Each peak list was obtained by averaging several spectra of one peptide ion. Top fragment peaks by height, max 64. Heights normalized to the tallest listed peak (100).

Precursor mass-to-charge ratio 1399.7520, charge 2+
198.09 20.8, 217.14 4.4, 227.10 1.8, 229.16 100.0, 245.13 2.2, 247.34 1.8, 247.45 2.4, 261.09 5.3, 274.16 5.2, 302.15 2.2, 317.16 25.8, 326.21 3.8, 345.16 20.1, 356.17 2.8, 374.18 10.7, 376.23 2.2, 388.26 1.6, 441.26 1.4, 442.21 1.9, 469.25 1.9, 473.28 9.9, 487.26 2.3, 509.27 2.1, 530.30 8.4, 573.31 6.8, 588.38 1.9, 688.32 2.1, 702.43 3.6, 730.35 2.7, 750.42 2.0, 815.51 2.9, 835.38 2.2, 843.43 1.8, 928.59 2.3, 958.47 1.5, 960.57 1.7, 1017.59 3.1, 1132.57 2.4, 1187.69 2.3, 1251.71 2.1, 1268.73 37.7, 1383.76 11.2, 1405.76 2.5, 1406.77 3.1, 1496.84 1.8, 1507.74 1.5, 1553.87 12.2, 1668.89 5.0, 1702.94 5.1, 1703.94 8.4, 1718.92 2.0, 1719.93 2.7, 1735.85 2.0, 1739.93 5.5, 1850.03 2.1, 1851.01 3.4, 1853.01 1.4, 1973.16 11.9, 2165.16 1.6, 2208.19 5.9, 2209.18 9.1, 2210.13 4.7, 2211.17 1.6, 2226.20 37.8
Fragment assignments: b3 (374.18), b21 isotope (2209.18), b21 (2208.19), b2 (261.09), y7-NH3 (702.43), b3-H2O (356.17), b7 (730.35), b4 (487.26), b4-H2O (469.25), b8 (843.43), y10 (960.57), b14-NH3 (1507.74), b9 (958.47)
Interpretation: EMLIADGIDPNELLNSLAAVKSGTKAK
Probability: 0.90
Not ruled out: none found
Modifications: none
Monoisotopic mass: 2797.4895 Da
Explained intensity: 11%
Backbone bonds with an ion: 8 of 26
Protein match: DNA-binding protein H-NS (hns, P0ACF8)
Residues: 63-89
Protein's organism: Escherichia coli
Residues whose order the peaks leave open: E1-M2, A5-G7, P10-L17, A18-K21, S22-K27

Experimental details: Sample organism: Escherichia coli. Fragmentation | HCD.